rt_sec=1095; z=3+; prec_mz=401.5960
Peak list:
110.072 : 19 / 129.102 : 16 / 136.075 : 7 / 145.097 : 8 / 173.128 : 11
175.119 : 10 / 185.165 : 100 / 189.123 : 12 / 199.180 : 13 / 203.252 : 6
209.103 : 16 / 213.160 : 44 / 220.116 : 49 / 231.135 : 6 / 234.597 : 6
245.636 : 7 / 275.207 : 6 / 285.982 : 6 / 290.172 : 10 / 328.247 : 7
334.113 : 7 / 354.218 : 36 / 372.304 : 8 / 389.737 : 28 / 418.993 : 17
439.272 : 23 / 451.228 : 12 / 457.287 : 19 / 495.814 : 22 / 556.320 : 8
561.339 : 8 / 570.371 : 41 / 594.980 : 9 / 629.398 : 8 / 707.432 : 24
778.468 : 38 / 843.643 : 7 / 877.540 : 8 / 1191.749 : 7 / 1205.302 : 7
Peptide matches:
- VIVLAHLGRPK (prob. 40%)
- VVILAHLGRPK (prob. 35%)
The peaks leave doubt about the order of one residue pair.
Neutral mass: 1201.766 Da
Assigned peaks (best match): 185.17 is a2, 213.16 is b2, 570.37 is y5, 778.47 is y7, 354.22 is y6++, 389.74 is y7++, 707.43 is y6, 495.81 is y9++, 457.29 is y4, 110.07 is imm. H, 209.10 is int AH, 129.10 is y1-H2O

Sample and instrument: Enzyme: trypsin.